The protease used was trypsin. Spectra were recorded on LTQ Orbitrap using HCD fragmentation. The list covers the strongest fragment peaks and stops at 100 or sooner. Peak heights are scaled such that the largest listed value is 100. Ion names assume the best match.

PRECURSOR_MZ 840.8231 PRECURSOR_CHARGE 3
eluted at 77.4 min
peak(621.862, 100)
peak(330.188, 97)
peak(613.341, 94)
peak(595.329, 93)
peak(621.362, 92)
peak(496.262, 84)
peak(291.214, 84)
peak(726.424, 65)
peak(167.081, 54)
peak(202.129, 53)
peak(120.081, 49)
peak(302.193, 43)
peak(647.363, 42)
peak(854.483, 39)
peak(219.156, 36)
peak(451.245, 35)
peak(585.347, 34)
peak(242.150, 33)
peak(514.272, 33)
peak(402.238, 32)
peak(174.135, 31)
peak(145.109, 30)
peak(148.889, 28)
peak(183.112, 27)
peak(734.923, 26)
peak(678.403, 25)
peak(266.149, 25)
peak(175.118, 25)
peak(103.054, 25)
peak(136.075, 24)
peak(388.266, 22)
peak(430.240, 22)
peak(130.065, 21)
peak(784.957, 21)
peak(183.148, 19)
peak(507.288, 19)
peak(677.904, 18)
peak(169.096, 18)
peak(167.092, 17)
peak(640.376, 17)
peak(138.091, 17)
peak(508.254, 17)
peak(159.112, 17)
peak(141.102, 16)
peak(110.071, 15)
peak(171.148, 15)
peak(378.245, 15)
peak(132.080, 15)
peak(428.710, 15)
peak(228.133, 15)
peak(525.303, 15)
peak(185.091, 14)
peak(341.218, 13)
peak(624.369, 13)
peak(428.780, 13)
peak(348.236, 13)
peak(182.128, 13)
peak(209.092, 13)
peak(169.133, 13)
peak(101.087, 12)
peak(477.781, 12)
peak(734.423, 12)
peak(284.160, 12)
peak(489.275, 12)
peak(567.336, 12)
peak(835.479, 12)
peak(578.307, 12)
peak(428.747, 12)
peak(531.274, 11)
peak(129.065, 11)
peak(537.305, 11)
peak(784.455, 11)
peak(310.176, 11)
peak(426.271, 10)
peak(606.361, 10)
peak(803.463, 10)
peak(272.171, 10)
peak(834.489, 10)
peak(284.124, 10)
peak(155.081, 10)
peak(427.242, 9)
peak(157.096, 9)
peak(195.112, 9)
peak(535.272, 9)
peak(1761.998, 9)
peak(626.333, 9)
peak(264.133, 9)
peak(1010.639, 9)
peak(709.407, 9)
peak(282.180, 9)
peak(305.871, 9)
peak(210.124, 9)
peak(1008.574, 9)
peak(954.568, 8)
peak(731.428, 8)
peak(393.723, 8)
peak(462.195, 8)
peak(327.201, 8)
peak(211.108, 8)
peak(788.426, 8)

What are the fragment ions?
291.214 is y1 | 451.245 is y2 | 647.363 is y4 | 803.463 is y5 | 402.238 is y5++ | 621.362 is y9++ | 677.904 is y10++ | 734.923 is y11++ | 784.455 is y12++ | 954.568 is y15++ | 202.129 is b1 | 330.188 is b2 | 427.242 is b3 | 514.272 is b4 | 613.341 is b5 | 726.424 is b6 | 854.483 is b7 | 393.723 is y5-NH3++ | 507.288 is y7-H2O++ | 496.262 is b4-H2O | 595.329 is b5-H2O | 709.407 is b6-NH3 | 174.135 is a1 | 302.193 is a2 | 585.347 is a5 | 157.096 is int PS-CO | 167.081 is int PS-H2O | 185.091 is int PS | 228.133 is int QV | 242.150 is int LQ | 266.149 is int PSV-H2O | 284.160 is int PSV | 327.201 is int QVV | 341.218 is int VLQ | 426.271 is int VVNL | 525.303 is int PSVLQ | 624.369 is int PSVLQV | 145.109 is intact tag | 621.862 is y9++ 13C | 678.403 is y10++ 13C | 784.957 is y12++ 13C

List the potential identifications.
(itraq4)-GQPSVLQVVNLPIVERPVC(cam)K(itraq4) (confidence 99%)

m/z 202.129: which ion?
The ion b1 accounts for m/z 202.129: the first residue (G), charge 1+.

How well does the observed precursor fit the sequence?
Using the theoretical m/z of 840.8240, one obtains an error of -1.1 ppm.